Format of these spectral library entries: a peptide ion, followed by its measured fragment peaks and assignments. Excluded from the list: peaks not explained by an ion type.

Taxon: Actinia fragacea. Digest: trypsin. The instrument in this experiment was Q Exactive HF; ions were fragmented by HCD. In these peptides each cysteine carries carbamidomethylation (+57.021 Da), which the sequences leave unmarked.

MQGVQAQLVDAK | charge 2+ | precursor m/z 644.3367
101.071,154 [imm. Q] 104.053,999 [imm. M] 129.102,437 [y1-H2O] 130.086,113 [y1-NH3] 147.112,442 [y1]
218.149,378 [y2] 243.079,278 [b2-NH3] 260.105,684 [b2] 285.154,180 [int(QGV)] 317.126,581 [b3]
333.172,306 [y3] 356.190,113 [int(GVQA)] 413.212,174 [int(QGVQ)] 432.243,256 [y4] 545.326,291 [y5]
673.385,133 [y6] 744.420,451 [y7] 855.452,257 [y8-NH3] 872.478,465 [y8] 1028.568,975 [y10]
Match probability: 99%

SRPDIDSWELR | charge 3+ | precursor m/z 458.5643
102.055,64 [imm. E] 158.092,93 [y1-NH3] 159.091,397 [imm. W] 175.118,370 [y1] 185.091,108 [int(PD-CO)]
201.122,148 [int(DI-CO)] 213.086,106 [int(PD)] 227.113,244 [b2-NH3] 229.117,162 [int(DI)] 244.139,164 [b2]
271.175,67 [y2-NH3] 288.202,443 [y2] 293.652,105 [y4-NH3^2+] 399.234,118 [y3-H2O] 417.243,658 [y3]
441.194,80 [int(PDID)] 456.218,999 [b4] 569.302,198 [b5] 603.322,293 [y4] 684.327,357 [b6]
690.353,332 [y5] 753.347,69 [b7-H2O] 771.359,145 [b7] 787.367,83 [y6-H2O] 805.379,139 [y6]
Match probability: 99%

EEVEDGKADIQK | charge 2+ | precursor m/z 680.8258
101.071,155 [imm. Q] 102.055,180 [a1] 129.102,999 [y1-H2O] 130.086,268 [y1-NH3] 147.112,486 [y1]
201.122,147 [int(EV-CO)] 229.117,133 [int(EV)] 231.096,435 [a2] 241.080,252 [b2-H2O] 257.159,107 [y2-H2O]
258.143,330 [y2-NH3] 259.091,725 [b2] 275.169,131 [y2] 340.148,192 [b3-H2O] 357.175,240 [int(DIQ)]
388.253,146 [y3] 493.245,99 [y9-H2O^2+] 551.788,270 [y10^2+] 574.316,164 [y5] 671.821,316 [prec-H2O^2+]
672.328,319 [prec-H2O^2+ isotope] 759.427,250 [y7] 874.455,312 [y8] 955.394,139 [b9-H2O] 985.491,101 [y9-H2O]
1003.500,315 [y9] 1102.568,240 [y10]
Match probability: 90%

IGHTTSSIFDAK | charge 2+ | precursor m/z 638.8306
110.071,999 [imm. H] 120.080,228 [imm. F] 129.102,806 [y1-H2O] 130.086,220 [y1-NH3] 143.117,115 [a2]
147.112,534 [y1] 171.112,142 [b2] 195.087,248 [int(GH)] 200.138,121 [y2-H2O] 201.122,127 [y2-NH3]
218.149,661 [y2] 239.113,170 [int(HT)] 263.102,103 [int(FD)] 308.170,410 [b3] 333.175,202 [y3]
409.216,130 [b4] 480.242,183 [y4] 544.769,423 [y10-H2O^2+] 553.774,337 [y10^2+] 573.280,262 [y11-H2O^2+]
582.286,297 [y11^2+] 629.822,316 [prec-H2O^2+] 767.389,158 [y7] 868.436,438 [y8] 951.469,102 [y9-H2O]
969.483,581 [y9] 1041.492,105 [b10-H2O] 1059.500,137 [b10]
Match probability: 99%